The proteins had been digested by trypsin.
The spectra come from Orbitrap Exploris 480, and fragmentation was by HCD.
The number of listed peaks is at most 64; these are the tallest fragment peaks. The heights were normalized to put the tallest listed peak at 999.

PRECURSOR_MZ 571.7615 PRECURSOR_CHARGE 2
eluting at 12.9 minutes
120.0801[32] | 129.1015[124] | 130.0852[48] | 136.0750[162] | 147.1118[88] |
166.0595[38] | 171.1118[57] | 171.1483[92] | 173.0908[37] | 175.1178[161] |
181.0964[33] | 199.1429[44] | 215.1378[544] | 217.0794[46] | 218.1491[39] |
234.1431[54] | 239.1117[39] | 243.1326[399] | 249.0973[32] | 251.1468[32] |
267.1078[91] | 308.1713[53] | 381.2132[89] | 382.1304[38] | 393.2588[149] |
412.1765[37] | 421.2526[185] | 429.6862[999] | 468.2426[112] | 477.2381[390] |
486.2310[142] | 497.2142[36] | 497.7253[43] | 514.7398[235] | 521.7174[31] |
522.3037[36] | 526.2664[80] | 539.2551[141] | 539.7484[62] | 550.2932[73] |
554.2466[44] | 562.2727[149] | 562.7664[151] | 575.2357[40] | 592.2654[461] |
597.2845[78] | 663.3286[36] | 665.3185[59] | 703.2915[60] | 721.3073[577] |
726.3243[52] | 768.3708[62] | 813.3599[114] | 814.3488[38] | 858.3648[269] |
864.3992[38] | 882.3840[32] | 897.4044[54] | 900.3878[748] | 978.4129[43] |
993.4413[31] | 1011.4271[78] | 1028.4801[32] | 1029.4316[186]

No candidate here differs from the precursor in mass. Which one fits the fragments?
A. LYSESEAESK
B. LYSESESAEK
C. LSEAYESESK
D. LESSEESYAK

D.

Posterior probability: 99%
Labelled peaks: 129.10 [y1-H2O], 130.09 [y1-NH3], 136.08 [Imm-Y], 147.11 [y1], 215.14 [a2], 218.15 [y2], 243.13 [b2], 381.21 [y3], 468.24 [y4], 597.28 [y5], 726.32 [y6], 813.36 [y7], 882.38 [y8-H2O], 900.39 [y8], 1011.43 [y9-H2O], 1029.43 [y9]